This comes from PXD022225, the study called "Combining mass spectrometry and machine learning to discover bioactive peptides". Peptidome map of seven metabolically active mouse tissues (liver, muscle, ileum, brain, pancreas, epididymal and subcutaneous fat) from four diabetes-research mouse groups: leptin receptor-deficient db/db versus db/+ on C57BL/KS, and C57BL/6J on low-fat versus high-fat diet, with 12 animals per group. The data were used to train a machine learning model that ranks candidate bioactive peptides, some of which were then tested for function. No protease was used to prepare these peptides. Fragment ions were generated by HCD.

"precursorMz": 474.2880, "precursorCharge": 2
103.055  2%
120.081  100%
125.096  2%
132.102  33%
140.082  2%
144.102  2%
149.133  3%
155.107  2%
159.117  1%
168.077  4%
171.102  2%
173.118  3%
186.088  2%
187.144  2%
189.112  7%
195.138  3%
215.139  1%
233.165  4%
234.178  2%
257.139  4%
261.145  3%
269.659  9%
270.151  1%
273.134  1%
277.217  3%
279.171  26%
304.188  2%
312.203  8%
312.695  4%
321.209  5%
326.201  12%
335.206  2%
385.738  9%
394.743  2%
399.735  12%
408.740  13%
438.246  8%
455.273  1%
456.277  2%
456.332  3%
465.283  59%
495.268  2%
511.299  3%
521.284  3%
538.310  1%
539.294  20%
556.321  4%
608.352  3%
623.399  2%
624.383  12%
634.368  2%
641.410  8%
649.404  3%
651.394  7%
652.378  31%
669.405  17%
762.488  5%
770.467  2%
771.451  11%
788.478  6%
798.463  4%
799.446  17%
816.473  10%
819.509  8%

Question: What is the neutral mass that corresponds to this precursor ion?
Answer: Result 946.561 Da; calc: (m/z − 1.00728) × 2.

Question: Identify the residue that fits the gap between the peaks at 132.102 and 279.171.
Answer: The observed gap, 147.069, agrees with the residue mass of phenylalanine (F), 147.068.

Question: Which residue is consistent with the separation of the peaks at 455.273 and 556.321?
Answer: The spacing of 101.048 matches threonine (T), whose residue mass is 101.048.

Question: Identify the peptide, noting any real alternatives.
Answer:
1. QGLRTLFL (near certain)

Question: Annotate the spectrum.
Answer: 120.081 is Imm-F | 132.102 is y1 | 168.077 is b2-H2O | 186.088 is b2 | 187.144 is internal TL-CO | 215.139 is internal TL | 269.659 is b5-H2O 2+ | 270.151 is b5-NH3 2+ | 279.171 is y2 | 326.201 is b6-H2O 2+ | 335.206 is b6 2+ | 399.735 is b7-H2O 2+ | 408.740 is b7 2+ | 438.246 is b4-NH3 | 455.273 is b4 | 465.283 is precursor-H2O 2+ | 538.310 is b5-H2O | 539.294 is b5-NH3 | 556.321 is b5 | 641.410 is a6 | 649.404 is y5 | 651.394 is b6-H2O | 652.378 is b6-NH3 | 669.405 is b6 | 762.488 is y6 | 788.478 is a7 | 798.463 is b7-H2O | 799.446 is b7-NH3 | 816.473 is b7 | 819.509 is y7

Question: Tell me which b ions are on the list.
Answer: b2, b4, b5, b6 and b7.